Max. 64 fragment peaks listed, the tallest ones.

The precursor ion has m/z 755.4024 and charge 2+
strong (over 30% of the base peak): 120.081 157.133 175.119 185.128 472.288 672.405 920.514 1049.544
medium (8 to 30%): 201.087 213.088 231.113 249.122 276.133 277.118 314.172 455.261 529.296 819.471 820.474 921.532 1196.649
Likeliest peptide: LAEFETFSLPSLR, 99%
Theoretical neutral mass: 1508.7875 Da | Share of listed intensity explained: 85% | Bonds covered: 7 of 12 | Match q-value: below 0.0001 | Observed mass: 1508.790 Da | Order not shown by the fragments: L1-A2, F4-E5, S8-L9, P10-L12
Peak identities: 120.081 is imm F, 157.133 is a2, 175.119 is y1, 185.128 is b2, 201.087 is internal AE, 231.113 is internal TF-H2O, 249.122 is internal TF, 277.118 is internal EF, 314.172 is b3, 455.261 is y4-NH3, 472.288 is y4, 672.405 is y6, 819.471 is y7, 820.474 is y7 M+1, 920.514 is y8

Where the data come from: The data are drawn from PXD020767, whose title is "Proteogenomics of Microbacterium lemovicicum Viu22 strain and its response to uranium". The biological source of the sample is Microbacterium sp. LEw-1055. Experimental condition: strain: Viu22. The protease used was trypsin. The measurements were made on Q Exactive HF.